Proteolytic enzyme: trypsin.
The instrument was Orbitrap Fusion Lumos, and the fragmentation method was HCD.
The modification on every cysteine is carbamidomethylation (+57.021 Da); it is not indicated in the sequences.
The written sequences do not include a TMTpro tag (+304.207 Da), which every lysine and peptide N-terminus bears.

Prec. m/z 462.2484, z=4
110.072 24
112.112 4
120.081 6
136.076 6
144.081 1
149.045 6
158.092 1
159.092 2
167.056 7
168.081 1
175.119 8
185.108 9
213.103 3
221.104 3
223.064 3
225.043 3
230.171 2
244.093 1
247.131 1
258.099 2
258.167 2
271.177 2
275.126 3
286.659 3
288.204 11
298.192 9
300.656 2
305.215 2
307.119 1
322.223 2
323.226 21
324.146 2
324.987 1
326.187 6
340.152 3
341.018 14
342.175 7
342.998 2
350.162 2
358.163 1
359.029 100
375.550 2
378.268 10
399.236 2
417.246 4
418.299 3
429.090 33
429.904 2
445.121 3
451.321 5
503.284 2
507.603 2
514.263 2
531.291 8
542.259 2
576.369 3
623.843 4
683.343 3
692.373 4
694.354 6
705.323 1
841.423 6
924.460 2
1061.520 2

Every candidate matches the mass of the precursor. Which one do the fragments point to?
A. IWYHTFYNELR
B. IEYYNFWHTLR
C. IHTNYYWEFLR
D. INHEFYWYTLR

A, namely IWYHTFYNELR.

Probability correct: 99%
Peak labels: 110.072 imm(H), 120.081 imm(F), 136.076 imm(Y), 158.092 y1-NH3+, 159.092 imm(W), 175.119 y1+, 271.177 y2-NH3+, 288.204 y2+, 305.215 whole tag, 399.236 y3-H2O+, 417.246 y3+, 418.299 b1+, 503.284 b5++, 514.263 y4-NH3+, 531.291 y4+, 694.354 y5+, 841.423 y6+, 924.460 y7-H2O+, 1061.520 y8-H2O+